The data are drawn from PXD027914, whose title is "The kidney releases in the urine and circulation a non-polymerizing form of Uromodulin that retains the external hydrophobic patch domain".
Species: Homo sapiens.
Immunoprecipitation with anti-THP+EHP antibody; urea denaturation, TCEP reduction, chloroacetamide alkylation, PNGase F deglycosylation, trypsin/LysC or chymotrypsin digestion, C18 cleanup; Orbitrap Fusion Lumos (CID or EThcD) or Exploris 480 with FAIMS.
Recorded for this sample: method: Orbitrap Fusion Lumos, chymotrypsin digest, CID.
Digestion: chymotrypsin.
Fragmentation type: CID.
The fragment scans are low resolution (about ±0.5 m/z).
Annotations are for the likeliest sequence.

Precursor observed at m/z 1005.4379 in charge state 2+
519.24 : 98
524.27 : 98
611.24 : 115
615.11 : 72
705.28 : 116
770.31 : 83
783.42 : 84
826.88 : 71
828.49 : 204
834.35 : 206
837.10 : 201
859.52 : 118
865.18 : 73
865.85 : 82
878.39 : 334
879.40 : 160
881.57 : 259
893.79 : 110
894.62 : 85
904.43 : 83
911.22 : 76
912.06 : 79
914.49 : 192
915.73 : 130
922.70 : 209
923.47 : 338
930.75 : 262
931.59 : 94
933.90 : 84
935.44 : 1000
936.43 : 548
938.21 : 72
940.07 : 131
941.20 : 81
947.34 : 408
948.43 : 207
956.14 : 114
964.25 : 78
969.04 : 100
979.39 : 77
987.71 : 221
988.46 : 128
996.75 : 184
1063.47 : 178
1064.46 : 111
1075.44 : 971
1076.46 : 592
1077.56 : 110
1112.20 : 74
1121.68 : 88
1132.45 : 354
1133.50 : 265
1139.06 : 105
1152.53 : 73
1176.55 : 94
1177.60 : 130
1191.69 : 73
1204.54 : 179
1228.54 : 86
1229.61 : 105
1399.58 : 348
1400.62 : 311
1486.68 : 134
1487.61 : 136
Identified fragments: 524.27 is y4, 611.24 is y5, 878.39 is y8, 935.44 is y9, 1063.47 is y10, 1176.55 is y11, 519.24 is b4, 705.28 is b6, 834.35 is b7, 947.34 is b8, 1075.44 is b9, 1132.45 is b10, 1229.61 is b11, 1399.58 is b13, 1486.68 is b14, 879.40 is y8+i, 936.43 is y9+i, 948.43 is b8+i, 1064.46 is y10+i, 1076.46 is b9+i, 1133.50 is b10+i, 1400.62 is b13+i, 1487.61 is b14+i
Potential peptides:
1. RC[Carbamidomethyl]SDGEELQGPGLSWGDF (prob. 0.99)
Mods: carbamidomethylation on C2; Molecular formula: C85H124N24O31S; Theoretical neutral mass: 2008.8585 Da; Precursor mass error: +1.4 ppm; Intensity explained: 58%; Neutral mass: 2008.861 Da; Order not shown by the fragments: R1-D4, G5-E6, G12-L13, W15-F18